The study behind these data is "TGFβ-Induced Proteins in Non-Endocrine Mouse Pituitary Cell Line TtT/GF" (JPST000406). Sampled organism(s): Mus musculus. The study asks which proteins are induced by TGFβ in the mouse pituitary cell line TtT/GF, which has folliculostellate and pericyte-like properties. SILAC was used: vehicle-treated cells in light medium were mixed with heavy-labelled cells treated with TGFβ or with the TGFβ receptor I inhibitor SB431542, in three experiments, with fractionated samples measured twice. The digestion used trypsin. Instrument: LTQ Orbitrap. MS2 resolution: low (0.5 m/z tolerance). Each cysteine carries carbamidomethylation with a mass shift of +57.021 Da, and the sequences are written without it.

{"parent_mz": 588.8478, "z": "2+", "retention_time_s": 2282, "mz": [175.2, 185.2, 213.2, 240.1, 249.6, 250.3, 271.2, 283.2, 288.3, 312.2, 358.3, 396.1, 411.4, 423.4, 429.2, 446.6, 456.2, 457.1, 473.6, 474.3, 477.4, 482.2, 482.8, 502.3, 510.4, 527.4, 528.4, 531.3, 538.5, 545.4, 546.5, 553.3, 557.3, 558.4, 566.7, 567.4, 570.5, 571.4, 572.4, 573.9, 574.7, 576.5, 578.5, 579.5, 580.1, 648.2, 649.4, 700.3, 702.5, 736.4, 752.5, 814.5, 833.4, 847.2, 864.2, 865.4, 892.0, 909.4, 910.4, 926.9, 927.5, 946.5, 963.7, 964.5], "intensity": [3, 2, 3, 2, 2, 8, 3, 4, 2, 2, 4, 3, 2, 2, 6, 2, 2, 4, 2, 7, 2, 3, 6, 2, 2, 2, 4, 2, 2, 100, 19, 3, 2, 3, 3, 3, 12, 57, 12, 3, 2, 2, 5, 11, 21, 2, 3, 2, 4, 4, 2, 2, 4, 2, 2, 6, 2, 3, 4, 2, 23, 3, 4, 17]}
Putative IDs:
1. VIVESATNIPK(+6) [99%]
Modified residues: a heavy SILAC label on K11 | Chemical formula: C46[13C]6H91N13O17 | Precursor mass error: -4.0 ppm | Share of listed intensity explained: 39% | Backbone bonds with an ion: 6 of 10 | Protein's organism: Mus musculus | Precursor neutral mass: 1175.681 Da | Order not fixed by the main ion series: V1-I2, A6-T7, N8-I9, P10-K11
Marked peaks: y2 250.3 | y6 649.4 | y7 736.4 | y8 865.4 | y9 964.5 | y9 2+ 482.8 | b2 213.2 | b5 528.4 | b7 700.3 | b9 927.5 | y9-H2O 946.5 | b4-H2O 423.4 | b5-H2O 510.4 | b9-H2O 909.4 | b9-NH3 910.4 | a6 571.4 | precursor-H2O 2+ 580.1